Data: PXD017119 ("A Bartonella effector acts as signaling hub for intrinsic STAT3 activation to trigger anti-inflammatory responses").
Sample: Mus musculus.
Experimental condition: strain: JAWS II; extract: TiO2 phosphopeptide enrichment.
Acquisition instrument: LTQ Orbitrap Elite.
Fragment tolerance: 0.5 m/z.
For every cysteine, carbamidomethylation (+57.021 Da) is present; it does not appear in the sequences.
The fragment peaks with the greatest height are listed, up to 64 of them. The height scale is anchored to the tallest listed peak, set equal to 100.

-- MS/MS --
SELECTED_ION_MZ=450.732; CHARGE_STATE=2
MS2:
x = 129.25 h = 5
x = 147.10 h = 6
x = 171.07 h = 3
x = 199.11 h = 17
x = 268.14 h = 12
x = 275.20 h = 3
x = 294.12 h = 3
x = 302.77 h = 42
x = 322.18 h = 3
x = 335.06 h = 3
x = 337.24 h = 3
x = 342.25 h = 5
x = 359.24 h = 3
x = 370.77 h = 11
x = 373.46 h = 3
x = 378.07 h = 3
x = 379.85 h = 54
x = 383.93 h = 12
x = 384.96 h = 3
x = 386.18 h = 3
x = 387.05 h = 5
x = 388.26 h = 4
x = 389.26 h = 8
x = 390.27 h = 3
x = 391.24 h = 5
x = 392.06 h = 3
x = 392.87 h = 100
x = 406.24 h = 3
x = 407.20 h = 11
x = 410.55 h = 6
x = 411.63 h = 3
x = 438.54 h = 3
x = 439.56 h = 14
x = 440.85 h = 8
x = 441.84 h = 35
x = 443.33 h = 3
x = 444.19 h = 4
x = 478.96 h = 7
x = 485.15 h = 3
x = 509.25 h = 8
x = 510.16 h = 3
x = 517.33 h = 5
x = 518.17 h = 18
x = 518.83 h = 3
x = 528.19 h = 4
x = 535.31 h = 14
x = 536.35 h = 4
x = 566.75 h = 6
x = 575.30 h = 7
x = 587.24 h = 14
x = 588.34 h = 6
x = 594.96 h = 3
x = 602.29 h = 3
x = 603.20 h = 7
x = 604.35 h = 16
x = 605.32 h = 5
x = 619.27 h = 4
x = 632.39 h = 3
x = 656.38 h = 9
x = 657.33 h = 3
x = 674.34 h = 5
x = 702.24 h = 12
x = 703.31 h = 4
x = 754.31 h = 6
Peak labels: {"y1": 147.10, "a2": 171.07, "b2": 199.11, "b3-98": 268.14, "y2": 275.20, "y5-98^2": 302.77, "precursor-18^2": 441.84, "b5-98": 528.19, "y4": 535.31, "y4 13C": 536.35, "y5-98": 604.35, "y5-98 13C": 605.32, "b6-98": 656.38, "b6-98 13C": 657.33, "y5": 702.24, "y5 13C": 703.31, "b6": 754.31}
Proposed peptide: TPS(ph)FLKK
Confidence: favoured, 80%
Alternative assignments: none of these [outside chance, 20%]
Measured neutral mass: 899.449 Da